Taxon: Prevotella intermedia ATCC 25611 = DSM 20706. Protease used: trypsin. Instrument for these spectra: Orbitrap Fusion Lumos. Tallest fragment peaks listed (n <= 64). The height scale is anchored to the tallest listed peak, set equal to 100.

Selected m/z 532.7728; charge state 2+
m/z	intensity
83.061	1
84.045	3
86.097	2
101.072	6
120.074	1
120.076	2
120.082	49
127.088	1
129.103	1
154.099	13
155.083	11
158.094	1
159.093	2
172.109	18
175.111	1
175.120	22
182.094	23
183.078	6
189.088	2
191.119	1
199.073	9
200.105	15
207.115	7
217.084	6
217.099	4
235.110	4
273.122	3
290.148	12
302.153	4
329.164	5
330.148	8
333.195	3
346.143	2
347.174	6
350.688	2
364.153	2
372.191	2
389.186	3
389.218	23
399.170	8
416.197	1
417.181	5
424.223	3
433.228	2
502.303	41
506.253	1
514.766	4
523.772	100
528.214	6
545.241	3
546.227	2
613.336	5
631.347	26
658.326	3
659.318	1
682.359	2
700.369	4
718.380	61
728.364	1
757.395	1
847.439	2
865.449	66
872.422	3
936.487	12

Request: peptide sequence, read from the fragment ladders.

Precursor m/z 532.7728, charge 2+, neutral mass 1063.531 Da.

y series | from C-terminus | start H2O + H+ (19.018):
y1 175.120: +156.102 = R
y2 290.148: +115.028 = D
y3 389.218: +99.070 = V
y4 502.303: +113.085 = L/I
y5 631.347: +129.044 = E
y6 718.380: +87.033 = S
y7 865.449: +147.069 = F
y8 936.487: +71.038 = A
What is left from the last y ion to MH+: 128.05 = Q

Beginning at a proton (1.007), read the b ions from the N-terminus:
b2 200.105: +199.098 = a gap, perhaps A + Q
b3 347.174: +147.069 = F

Spectrum assigned to QAFSELVDR (calc. 1063.530 Da). The ladders do not distinguish L from I.

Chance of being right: 0.99
What each peak is:
523.772,parent-H2O++
865.449,y7+
718.380,y6+
120.082,immonium F
502.303,y4+
631.347,y5+
389.218,y3+
182.094,b2-H2O+
175.120,y1+
172.109,a2+
200.105,b2+
290.148,y2+
936.487,y8+
199.073,SE-H2O internal
330.148,b3-NH3+
207.115,FS-CO internal
347.174,b3+
101.072,a1+
217.084,SE internal
183.078,b2-NH3+
613.336,y5-H2O+
417.181,b4-NH3+
329.164,b3-H2O+
235.110,FS internal
700.369,y6-H2O+
217.099,FS-H2O internal
872.422,b8-H2O+
545.241,b5-H2O+
84.045,immonium E-H2O
273.122,y2-NH3+
424.223,y7-H2O++
658.326,b6-H2O+
847.439,y7-H2O+
346.143,FSE-H2O internal
350.688,y6-H2O++
546.227,b5-NH3+
189.088,SE-CO internal
86.097,immonium L/I
433.228,y7++
364.153,FSE internal
372.191,y3-NH3+
416.197,b4-H2O+
757.395,b7-H2O+
158.094,y1-NH3+